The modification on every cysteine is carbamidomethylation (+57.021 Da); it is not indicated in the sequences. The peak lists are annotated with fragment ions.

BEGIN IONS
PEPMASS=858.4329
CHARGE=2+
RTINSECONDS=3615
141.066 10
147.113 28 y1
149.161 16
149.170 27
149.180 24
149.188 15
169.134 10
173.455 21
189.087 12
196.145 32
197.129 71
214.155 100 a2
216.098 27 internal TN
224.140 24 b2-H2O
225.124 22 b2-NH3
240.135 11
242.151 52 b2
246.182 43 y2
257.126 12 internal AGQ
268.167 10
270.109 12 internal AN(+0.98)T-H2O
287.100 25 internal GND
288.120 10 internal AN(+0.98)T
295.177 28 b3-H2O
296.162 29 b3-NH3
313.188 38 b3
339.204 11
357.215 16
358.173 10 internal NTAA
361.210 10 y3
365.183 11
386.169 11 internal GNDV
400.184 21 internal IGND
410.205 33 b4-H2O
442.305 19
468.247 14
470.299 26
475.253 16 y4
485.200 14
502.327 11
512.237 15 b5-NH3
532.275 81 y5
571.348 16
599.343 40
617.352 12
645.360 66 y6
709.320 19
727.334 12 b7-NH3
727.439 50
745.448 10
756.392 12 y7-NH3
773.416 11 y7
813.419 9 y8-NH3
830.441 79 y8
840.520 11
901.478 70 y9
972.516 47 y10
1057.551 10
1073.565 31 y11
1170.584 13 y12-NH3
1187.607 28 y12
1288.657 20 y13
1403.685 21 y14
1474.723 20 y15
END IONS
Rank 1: QLAN(+0.98)TNTAAGQIGNDVK
Est. probability: 99%
Lower-ranked matches: n/a
Modifications: deamidation on N4
Monoisotopic mass: 1714.8486 Da
Precursor error: +1.5 ppm
Cleavages seen: 15 of 16
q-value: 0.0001
Source protein: Lipoprotein (HMPREF0397_0888, D5RCF3)
Protein positions: 175-191
Protein's organism: Fusobacterium nucleatum
Observed mass: 1714.851 Da
Residues whose order the peaks leave open: Q1-L2

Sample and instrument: Source organism: Fusobacterium nucleatum subsp. nucleatum ATCC 23726. Sample details: strain: ATCC 23726; material: cells; genome: NZ_CP028109.1. Proteins were cut into peptides with trypsin. The peptide ions were fragmented by HCD; the mass spectrometer was Orbitrap Fusion.